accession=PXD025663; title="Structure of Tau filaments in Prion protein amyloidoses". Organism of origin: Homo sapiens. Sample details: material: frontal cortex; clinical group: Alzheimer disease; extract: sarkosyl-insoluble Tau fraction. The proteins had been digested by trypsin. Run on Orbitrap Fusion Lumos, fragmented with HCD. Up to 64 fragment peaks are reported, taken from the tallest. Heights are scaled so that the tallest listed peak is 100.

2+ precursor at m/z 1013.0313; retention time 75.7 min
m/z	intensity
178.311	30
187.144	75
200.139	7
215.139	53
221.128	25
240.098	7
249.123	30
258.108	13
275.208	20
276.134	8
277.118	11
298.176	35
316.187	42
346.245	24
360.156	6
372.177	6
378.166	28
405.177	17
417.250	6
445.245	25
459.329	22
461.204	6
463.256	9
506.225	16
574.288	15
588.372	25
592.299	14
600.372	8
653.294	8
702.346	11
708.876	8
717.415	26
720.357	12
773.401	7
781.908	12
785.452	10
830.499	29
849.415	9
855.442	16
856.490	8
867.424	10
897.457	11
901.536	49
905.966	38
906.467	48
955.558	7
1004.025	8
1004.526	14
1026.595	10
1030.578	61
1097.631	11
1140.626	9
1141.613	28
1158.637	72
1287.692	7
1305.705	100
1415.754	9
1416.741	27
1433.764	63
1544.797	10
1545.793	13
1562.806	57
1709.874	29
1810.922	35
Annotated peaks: [(275.208, "y2 +KK"), (346.245, "y3 +A"), (459.329, "y4 +L"), (588.372, "y5 +E"), (717.415, "y6 +E"), (830.499, "y7 +L"), (901.536, "y8 +A"), (1030.578, "y9 +E"), (1158.637, "y10 +Q"), (1305.705, "y11 +F"), (1433.764, "y12 +Q"), (1562.806, "y13 +E"), (781.908, "y13^2"), (1709.874, "y14 +F"), (855.442, "y14^2"), (1810.922, "y15 +T"), (905.966, "y15^2"), (215.139, "b2 +TI"), (316.187, "b3 +T"), (463.256, "b4 +F"), (592.299, "b5 +E"), (720.357, "b6 +Q"), (867.424, "b7 +F"), (1140.626, "y10-H2O"), (1141.613, "y10-NH3"), (1287.692, "y11-H2O"), (1415.754, "y12-H2O"), (1416.741, "y12-NH3"), (708.876, "y12-NH3^2"), (1544.797, "y13-H2O"), (1545.793, "y13-NH3"), (897.457, "y15-NH3^2"), (298.176, "b3-H2O"), (445.245, "b4-H2O"), (574.288, "b5-H2O"), (702.346, "b6-H2O"), (849.415, "b7-H2O"), (187.144, "a2"), (1004.025, "prec-H2O^2"), (1004.526, "prec-NH3^2"), (200.139, "internal AK"), (221.128, "internal TF-CO"), (240.098, "internal EQ-H2O"), (249.123, "internal TF"), (258.108, "internal EQ"), (276.134, "internal QF"), (277.118, "internal FE"), (360.156, "internal TFE-H2O"), (372.177, "internal LEE"), (378.166, "internal TFE"), (405.177, "internal FEQ"), (506.225, "internal TFEQ"), (906.467, "y15^2+i")]
Hits:
1. TITFEQFQEALEELAKK (99%)
Calculated monoisotopic mass: 2024.0466 Da
Share of listed intensity explained: 92%
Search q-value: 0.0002
From protein: Tubulin polymerization-promoting protein (TPPP, O94811)
Protein positions: 110-126
Precursor neutral mass: 2024.048 Da